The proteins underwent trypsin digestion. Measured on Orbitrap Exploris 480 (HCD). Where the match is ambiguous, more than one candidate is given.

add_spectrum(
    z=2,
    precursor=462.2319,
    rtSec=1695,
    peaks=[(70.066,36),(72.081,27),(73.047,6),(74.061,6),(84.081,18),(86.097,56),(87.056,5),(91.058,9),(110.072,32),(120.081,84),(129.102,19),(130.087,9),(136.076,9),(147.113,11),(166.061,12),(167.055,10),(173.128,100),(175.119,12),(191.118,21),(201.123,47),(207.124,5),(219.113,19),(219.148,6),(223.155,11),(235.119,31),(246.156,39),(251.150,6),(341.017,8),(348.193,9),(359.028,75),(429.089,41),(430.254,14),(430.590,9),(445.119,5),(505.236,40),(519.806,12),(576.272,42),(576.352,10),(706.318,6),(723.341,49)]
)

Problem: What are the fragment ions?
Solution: imm(L/I) (86.097), imm(F) (120.081), a2 (173.128), y1 (175.119), int(FA-CO) (191.118), b2 (201.123), int(FA) (219.113), y2 (246.156), b3 (348.193), y5 (505.236), y6 (576.272), y7-NH3 (706.318), y7 (723.341)

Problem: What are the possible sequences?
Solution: SLFAGSDAR
Match confidence: firm

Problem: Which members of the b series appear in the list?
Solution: b2 and b3.